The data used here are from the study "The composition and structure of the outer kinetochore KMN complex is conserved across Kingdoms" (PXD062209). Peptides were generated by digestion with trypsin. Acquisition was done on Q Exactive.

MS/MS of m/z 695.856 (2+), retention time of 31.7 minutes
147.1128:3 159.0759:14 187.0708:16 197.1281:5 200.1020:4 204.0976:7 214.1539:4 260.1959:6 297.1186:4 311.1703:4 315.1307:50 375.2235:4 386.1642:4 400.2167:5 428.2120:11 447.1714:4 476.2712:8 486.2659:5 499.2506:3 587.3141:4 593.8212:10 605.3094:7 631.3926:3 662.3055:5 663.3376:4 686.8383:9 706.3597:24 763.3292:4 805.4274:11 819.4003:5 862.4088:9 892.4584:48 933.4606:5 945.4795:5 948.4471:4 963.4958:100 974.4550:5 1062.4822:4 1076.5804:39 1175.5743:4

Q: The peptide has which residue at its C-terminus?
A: Residue: lysine (K).

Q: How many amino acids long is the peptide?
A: The peptide is 13 residues long.

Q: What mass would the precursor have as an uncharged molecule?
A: 1389.697 Da, found by subtracting 1.00728 from the m/z and multiplying the difference by 2.

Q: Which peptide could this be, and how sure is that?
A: DAQIASVTETDLK - almost certain

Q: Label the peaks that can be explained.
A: 963.4958 is y_9; 315.1307 is b_3; 892.4584 is y_8; 1076.5804 is y_10; 706.3597 is y_6; 187.0708 is b_2; 159.0759 is a_2; 805.4274 is y_7; 428.2120 is b_4; 593.8212 is y_11-H2O²⁺; 476.2712 is y_4; 605.3094 is y_5; 260.1959 is y_2; 945.4795 is y_9-H2O; 400.2167 is a_4; 200.1020 is int(AQ); 297.1186 is b_3-H2O; 375.2235 is y_3; 447.1714 is int(TETD); 147.1128 is y_1; 499.2506 is b_5